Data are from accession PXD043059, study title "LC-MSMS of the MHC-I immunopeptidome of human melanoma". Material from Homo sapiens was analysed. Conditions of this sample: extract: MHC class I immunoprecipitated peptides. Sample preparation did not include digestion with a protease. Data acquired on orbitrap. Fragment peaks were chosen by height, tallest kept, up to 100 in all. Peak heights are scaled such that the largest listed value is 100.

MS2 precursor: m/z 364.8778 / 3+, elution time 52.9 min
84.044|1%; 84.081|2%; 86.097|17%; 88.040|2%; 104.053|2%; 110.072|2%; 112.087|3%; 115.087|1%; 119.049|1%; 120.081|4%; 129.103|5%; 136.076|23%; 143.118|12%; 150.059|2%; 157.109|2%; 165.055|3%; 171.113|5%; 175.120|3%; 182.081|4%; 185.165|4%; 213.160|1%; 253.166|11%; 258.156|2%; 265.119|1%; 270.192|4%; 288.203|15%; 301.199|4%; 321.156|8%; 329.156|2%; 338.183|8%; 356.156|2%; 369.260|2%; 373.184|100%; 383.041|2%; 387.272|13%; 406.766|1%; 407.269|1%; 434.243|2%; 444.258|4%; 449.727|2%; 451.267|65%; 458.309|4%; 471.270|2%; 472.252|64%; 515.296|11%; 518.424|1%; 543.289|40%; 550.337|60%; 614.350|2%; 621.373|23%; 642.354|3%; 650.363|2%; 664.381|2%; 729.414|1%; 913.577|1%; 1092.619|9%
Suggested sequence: RTDVAVLRY (0.99)
Molecular formula: C48H81N15O14
Mass error: +2.6 ppm
Intensity explained: 83%
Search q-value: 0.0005
From protein: Angiomotin-like protein 1 (AMOTL1, Q8IY63)
Protein positions: 356-364
Neutral mass: 1091.612 Da
Order not shown by the fragments: R1-T2
Matched peaks: {"y1": 182.081, "y2": 338.183, "y3": 451.267, "y4": 550.337, "y5": 621.373, "b2": 258.156, "b3": 373.184, "b4": 472.252, "b5": 543.289, "b6": 642.354, "y2-NH3": 321.156, "y3-NH3": 434.243, "b3-NH3": 356.156, "a4": 444.258, "a5": 515.296, "prec": 1092.619, "int VA-CO": 143.118, "int VA": 171.113, "int VL-CO": 185.165, "int VL": 213.160, "int LR": 270.192, "int VLR": 369.260, "imm. L/I": 86.097, "imm. D": 88.040, "imm. R-NH3": 112.087, "imm. Y": 136.076}